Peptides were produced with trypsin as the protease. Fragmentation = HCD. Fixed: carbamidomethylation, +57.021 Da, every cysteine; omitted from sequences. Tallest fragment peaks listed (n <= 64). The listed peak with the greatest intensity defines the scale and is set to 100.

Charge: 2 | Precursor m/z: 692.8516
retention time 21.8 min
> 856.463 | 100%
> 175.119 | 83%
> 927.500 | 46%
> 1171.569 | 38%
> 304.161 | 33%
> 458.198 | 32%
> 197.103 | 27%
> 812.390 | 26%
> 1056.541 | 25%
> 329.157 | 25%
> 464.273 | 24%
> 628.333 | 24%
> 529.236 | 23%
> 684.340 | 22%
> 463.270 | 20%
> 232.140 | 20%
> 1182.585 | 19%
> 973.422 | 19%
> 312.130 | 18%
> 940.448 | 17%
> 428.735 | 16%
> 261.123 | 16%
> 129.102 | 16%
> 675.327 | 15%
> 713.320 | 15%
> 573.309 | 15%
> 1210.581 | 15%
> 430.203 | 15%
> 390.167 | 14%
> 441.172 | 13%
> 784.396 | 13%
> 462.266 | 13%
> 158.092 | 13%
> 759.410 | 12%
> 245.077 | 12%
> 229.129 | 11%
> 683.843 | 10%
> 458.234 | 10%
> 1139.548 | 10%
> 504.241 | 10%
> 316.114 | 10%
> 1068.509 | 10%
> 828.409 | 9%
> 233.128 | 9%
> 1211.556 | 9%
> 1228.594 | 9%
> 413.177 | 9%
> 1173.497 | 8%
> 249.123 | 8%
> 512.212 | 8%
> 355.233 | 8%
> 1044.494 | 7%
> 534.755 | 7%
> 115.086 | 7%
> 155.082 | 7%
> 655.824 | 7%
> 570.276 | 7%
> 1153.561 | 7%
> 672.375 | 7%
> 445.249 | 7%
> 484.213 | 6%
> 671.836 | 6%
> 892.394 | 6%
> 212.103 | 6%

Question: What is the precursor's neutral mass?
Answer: 1383.689 Da, from (m/z − 1.00728) × 2.

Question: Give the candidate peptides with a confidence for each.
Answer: GRDEAPSVQQAAR
Probability correct: 99%

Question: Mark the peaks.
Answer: 175.12 y1; 445.25 y4; 573.31 y5; 672.38 y6; 759.41 y7; 856.46 y8; 428.74 y8^2; 927.50 y9; 1056.54 y10; 1171.57 y11; 329.16 b3; 458.20 b4; 529.24 b5; 713.32 b7; 812.39 b8; 940.45 b9; 1068.51 b10; 534.76 b10^2; 1139.55 b11; 570.28 b11^2; 1210.58 b12; 158.09 y1-17; 229.13 y2-17; 1153.56 y11-18; 655.82 y12-17^2; 197.10 b2-17; 312.13 b3-17; 441.17 b4-17; 512.21 b5-17; 430.20 a4; 784.40 a8; 1182.59 a12; 683.84 parent-18^2; 684.34 parent-17^2; 245.08 internal DE; 316.11 internal DEA